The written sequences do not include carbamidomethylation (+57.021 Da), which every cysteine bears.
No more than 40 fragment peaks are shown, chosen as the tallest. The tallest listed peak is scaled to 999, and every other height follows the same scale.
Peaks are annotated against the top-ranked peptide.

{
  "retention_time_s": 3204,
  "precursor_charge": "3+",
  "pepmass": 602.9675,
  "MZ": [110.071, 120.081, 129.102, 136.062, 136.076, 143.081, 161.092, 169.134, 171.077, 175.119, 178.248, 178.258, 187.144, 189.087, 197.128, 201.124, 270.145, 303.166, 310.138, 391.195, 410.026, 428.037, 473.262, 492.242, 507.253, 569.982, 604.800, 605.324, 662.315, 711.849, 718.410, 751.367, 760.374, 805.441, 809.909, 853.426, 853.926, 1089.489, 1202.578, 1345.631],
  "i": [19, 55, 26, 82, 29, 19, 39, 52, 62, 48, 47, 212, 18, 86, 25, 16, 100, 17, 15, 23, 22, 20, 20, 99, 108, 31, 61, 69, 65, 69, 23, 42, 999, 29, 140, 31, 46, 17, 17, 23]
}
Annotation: 175.119 [y1 +R], 391.195 [y3 +SE], 492.242 [y4 +T], 605.324 [y5 +L], 303.166 [y5^2], 718.410 [y6 +L], 805.441 [y7 +S], 662.315 [y11^2], 711.849 [y12^2 +V], 760.374 [y13^2 +P], 507.253 [y13^3], 809.909 [y14^2 +V], 853.426 [y15^2 +S], 189.087 [b2 +TS], 1089.489 [b10], 1202.578 [b11 +L], 751.367 [y13-H2O^2], 171.077 [b2-H2O], 270.145 [b3-H2O], 161.092 [a2], 169.134 [internal-VP-CO], 197.128 [internal-VP], 201.124 [internal-SL], 120.081 [imm(F)], 853.926 [y15^2+i]
Leading candidate: TSVPVDSFFSLLTSER plus a sodium ion in place of a proton (+21.982 Da), site not determined (0.90)
From protein: Acyl-CoA dehydrogenase family member 10 (ACAD10, Q6JQN1); Protein's organism: Homo sapiens; Neutral mass: 1805.881 Da

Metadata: This one is from Homo sapiens. Conditions of this sample: material: cell lysate affinity pull-down; extract: anti-HA pull-down. The proteins had been digested by trypsin. Instrument: Orbitrap Fusion Lumos; fragmentation: HCD.